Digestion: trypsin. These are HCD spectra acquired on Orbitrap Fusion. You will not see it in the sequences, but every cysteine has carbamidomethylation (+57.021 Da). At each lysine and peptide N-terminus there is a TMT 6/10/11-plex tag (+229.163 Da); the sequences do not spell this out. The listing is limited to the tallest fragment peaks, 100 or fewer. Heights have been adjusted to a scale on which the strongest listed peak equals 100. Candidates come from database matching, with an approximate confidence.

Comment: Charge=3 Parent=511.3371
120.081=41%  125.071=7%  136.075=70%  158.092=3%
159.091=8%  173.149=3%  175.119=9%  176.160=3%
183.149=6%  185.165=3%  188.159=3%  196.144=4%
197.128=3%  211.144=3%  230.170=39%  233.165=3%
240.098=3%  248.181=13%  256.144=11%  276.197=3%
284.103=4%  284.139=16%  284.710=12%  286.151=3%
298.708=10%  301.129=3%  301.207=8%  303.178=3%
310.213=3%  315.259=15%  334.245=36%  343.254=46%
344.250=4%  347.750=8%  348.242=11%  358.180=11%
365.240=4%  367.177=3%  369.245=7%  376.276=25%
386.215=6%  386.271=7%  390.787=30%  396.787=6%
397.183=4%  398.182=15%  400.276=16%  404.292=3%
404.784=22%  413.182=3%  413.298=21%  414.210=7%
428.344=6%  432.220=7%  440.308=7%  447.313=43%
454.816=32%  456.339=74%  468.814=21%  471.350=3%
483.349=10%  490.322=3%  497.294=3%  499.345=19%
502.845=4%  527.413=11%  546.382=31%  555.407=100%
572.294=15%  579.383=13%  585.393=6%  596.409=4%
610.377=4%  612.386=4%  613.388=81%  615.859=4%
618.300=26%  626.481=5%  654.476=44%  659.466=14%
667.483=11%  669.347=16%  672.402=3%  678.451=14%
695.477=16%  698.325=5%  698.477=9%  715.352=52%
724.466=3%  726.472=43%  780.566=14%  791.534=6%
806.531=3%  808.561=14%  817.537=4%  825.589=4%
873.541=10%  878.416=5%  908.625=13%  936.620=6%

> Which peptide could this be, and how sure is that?
AVVNIFLVAK
Conf.: 99%

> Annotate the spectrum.
376.276 y1; 447.313 y2; 546.382 y3; 659.466 y4; 806.531 y5; 301.207 b1; 400.276 b2; 499.345 b3; 613.388 b4; 726.472 b5; 873.541 b6; 471.350 a3; 585.393 a4; 698.477 a5; 120.081 immonium F; 230.170 tag ion

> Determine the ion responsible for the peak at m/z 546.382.
At m/z 546.382 the ion is y3, which denotes the last 3 residues (VAK), charge 1+.

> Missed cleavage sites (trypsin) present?
None present.

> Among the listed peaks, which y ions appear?
y1, y2, y3, y4 and y5.

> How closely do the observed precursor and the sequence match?
The m/z should be 511.3374 in theory, so the error is -0.6 ppm.